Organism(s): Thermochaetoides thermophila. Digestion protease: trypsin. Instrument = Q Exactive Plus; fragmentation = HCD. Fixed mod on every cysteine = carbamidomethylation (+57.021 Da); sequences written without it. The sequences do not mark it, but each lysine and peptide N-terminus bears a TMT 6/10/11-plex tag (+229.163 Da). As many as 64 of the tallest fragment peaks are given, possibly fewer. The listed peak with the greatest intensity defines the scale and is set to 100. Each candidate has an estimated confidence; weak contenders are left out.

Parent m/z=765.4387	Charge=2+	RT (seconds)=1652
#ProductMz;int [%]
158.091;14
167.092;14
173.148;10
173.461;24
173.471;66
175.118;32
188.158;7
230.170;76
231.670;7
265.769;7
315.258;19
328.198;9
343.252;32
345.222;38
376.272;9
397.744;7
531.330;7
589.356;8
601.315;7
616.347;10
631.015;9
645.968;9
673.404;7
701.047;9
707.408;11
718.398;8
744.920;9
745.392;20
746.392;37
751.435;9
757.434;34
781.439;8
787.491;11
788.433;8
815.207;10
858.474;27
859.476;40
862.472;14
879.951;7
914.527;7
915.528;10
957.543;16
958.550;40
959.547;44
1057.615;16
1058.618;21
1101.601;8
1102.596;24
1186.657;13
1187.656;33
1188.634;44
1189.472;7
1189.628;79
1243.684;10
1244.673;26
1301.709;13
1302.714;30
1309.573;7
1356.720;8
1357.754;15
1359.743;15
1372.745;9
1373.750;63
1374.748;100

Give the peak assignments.
158.091: y1-NH3; 175.118: y1; 230.170: whole tag; 315.258: a1; 328.198: y3-NH3; 343.252: b1; 345.222: y3; 616.347: b4; 745.392: b5; 858.474: b6; 914.527: y8; 957.543: b7

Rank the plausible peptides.
- LSGEELVVEGLR: 99%

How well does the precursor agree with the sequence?
Calculated m/z 765.4405 implies an error of -2.3 ppm.